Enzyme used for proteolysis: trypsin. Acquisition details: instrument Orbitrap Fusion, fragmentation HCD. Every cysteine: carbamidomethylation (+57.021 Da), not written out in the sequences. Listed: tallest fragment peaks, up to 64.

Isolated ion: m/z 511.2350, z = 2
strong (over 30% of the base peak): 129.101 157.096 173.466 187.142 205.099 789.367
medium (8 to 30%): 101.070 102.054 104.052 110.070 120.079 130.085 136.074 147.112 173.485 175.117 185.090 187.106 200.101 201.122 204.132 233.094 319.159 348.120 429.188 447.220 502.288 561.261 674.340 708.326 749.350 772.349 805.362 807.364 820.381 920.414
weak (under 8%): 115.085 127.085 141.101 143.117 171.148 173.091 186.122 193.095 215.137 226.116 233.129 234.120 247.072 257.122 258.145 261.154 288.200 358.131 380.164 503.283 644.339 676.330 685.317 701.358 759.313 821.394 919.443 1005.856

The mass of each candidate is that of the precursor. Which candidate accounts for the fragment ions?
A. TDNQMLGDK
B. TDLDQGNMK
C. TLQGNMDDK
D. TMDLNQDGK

D (TMDLNQDGK). Looking at matched b and y ions, we get 3 for A, 2 for B, 3 for C and 10 for D.

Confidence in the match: firm
Marked peaks: 789.367 -> y7 | 205.099 -> a2 | 129.101 -> y1-H2O | 674.340 -> y6 | 561.261 -> y5 | 147.112 -> y1 | 204.132 -> y2 | 348.120 -> b3 | 233.094 -> b2 | 319.159 -> y3 | 772.349 -> y7-NH3 | 130.085 -> y1-NH3 | 187.106 -> y2-NH3 | 101.070 -> imm(Q) | 104.052 -> imm(M) | 920.414 -> y8 | 447.220 -> y4 | 358.131 -> internal NQD | 186.122 -> y2-H2O